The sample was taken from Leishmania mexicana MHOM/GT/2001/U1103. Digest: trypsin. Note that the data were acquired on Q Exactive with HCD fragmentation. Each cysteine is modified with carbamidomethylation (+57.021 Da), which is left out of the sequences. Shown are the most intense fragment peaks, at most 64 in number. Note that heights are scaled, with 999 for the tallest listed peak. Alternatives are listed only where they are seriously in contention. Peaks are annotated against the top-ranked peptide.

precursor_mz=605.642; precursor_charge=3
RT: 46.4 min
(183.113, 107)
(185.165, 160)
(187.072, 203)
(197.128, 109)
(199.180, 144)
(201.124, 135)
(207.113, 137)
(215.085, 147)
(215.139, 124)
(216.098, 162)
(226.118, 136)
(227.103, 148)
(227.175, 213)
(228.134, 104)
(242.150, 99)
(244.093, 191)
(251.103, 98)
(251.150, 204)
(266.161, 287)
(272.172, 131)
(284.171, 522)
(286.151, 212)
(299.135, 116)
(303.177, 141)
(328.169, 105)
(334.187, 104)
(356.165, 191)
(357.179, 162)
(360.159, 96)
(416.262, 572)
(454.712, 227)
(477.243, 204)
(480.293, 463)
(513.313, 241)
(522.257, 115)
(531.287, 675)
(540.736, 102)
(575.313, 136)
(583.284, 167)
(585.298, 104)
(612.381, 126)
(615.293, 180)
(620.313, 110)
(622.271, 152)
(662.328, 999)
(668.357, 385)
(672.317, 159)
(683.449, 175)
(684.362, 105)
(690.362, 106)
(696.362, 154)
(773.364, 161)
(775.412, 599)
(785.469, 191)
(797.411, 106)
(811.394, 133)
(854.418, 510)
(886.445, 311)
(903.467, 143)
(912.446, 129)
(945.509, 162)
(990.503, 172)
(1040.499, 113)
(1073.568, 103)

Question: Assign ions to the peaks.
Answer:
* 662.33 = y(5)
* 531.29 = y(4)
* 775.41 = y(6)
* 416.26 = y(3)
* 886.45 = y(7)-NH3
* 286.15 = y(2)-NH3
* 990.50 = y(8)
* 583.28 = b(6)
* 357.18 = DIQ internal
* 696.36 = b(7)
* 903.47 = y(7)
* 303.18 = y(2)
* 272.17 = a(3)
* 912.45 = b(9)
* 1040.50 = b(10)
* 360.16 = LMD internal

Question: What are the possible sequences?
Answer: GNKGPELESQLMDIQR
Confidence in the match: secure
Other possibilities: none found

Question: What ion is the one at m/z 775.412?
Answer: That's y(6) at m/z 775.412, in other words the last 6 residues (LMDIQR), charge 1+.

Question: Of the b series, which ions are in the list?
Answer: b6, b7, b9 and b10.

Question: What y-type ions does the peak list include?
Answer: y2, y3, y4, y5, y6, y7 and y8.

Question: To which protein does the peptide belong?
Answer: Dynein heavy chain (LMXM_23_1310, E9AWF1), residues 599 to 614.